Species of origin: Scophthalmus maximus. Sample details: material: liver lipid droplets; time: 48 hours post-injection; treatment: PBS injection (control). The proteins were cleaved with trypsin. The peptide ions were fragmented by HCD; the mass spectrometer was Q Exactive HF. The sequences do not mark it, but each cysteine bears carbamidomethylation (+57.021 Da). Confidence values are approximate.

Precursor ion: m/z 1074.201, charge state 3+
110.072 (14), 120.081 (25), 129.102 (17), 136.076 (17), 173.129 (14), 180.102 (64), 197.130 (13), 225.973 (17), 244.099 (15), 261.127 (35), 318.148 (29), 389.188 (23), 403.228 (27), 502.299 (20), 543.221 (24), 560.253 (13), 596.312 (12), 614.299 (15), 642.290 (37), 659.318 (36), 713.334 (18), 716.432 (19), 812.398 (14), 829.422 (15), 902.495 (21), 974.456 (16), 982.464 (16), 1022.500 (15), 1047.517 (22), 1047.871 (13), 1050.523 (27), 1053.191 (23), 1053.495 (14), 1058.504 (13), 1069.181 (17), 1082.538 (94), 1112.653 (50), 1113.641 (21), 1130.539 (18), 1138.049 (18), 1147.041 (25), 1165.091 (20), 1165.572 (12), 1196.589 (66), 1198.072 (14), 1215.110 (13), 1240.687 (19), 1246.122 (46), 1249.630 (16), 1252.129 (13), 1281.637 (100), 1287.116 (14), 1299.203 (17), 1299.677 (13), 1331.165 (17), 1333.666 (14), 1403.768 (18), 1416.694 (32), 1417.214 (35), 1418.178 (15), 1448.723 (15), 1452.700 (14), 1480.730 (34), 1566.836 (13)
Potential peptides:
1. LM(+15.99)GAGNVAVVEPSEM(+15.99)HYYQPIWTLVGAGAK - firm
Formula: C145H222N36O43S2
Intensity explained: 60%
Bonds covered: 17 of 29
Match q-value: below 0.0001
Order taken from the database: L1-M2, G5-N6, P12-H16, P20-I21, T23-L24, G26-K30
Fragment ions: y23^2 1281.637; y19^2 1082.538; y21^2 1196.589; y11 1112.653; y22^2 1246.122; b7-NH3 642.290; b7 659.318; b2 261.127; y28^2 1480.730; y26^2 1416.694; b3 318.148; y5 403.228; y20^2 1147.041; b6-NH3 543.221; b4 389.188; y9 902.495; y6 502.299; y12 1240.687; y8 716.432; b8-NH3 713.334; y13 1403.768; y20-H2O^2 1138.049; y24^2 1331.165; y1-H2O 129.102; imm Y 136.076; b9 829.422; imm H 110.072; b9-NH3 812.398; b2-CH4SO 197.130; b6 560.253; y14 1566.836